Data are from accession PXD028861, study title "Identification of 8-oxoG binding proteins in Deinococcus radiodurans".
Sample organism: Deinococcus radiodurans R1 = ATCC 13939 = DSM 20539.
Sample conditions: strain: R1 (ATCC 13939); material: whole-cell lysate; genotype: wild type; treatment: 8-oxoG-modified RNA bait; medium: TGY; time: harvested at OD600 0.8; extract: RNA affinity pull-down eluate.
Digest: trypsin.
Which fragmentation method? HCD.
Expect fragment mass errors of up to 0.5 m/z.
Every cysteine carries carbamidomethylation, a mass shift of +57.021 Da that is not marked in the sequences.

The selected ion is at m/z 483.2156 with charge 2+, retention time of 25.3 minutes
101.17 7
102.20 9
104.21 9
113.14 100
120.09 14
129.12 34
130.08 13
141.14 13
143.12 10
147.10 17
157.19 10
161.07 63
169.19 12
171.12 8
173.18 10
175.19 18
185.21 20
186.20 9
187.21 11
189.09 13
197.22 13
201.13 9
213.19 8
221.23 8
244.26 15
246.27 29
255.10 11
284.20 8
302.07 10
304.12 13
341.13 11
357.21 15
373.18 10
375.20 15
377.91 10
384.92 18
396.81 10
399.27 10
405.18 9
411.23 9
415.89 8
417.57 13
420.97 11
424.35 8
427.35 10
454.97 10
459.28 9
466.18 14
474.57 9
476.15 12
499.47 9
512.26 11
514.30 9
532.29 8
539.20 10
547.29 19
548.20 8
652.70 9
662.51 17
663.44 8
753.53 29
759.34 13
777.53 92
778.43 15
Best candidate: GMDDATEVK
Confidence: confident, 99%
Formula: C38H64N10O17S
Theoretical neutral mass: 964.4172 Da
Precursor error: -0.5 ppm
Cleavages seen: 6 of 8
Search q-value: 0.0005
Protein match: Isocitrate dehydrogenase [NADP] (DR_1540, Q9RU54)
Protein positions: 407-415
Protein's organism: Deinococcus radiodurans
Order not shown by the fragments: G1-M2, A5-T6
Explained peaks:
101.17 7 unassigned
102.20 9 unassigned
104.21 9 imm(M)
113.14 100 unassigned
120.09 14 unassigned
129.12 34 y1-H2O+
130.08 13 unassigned
141.14 13 unassigned
143.12 10 unassigned
147.10 17 y1+
157.19 10 unassigned
161.07 63 a2+
169.19 12 unassigned
171.12 8 b2-H2O+
173.18 10 unassigned
175.19 18 unassigned
185.21 20 unassigned
186.20 9 unassigned
187.21 11 unassigned
189.09 13 b2+
197.22 13 unassigned
201.13 9 unassigned
213.19 8 unassigned
221.23 8 unassigned
244.26 15 unassigned
246.27 29 y2+
255.10 11 unassigned
284.20 8 unassigned
302.07 10 unassigned
304.12 13 b3+
341.13 11 unassigned
357.21 15 y3-H2O+
373.18 10 unassigned
375.20 15 y3+
377.91 10 unassigned
384.92 18 unassigned
396.81 10 unassigned
399.27 10 unassigned
405.18 9 unassigned
411.23 9 unassigned
415.89 8 unassigned
417.57 13 unassigned
420.97 11 unassigned
424.35 8 unassigned
427.35 10 unassigned
454.97 10 unassigned
459.28 9 y4-NH3+
466.18 14 unassigned
474.57 9 unassigned
476.15 12 unassigned
499.47 9 unassigned
512.26 11 unassigned
514.30 9 unassigned
532.29 8 unassigned
539.20 10 unassigned
547.29 19 y5+
548.20 8 y5+ M+1
652.70 9 unassigned
662.51 17 unassigned
663.44 8 unassigned
753.53 29 unassigned
759.34 13 y7-H2O+
777.53 92 y7+
778.43 15 y7+ M+1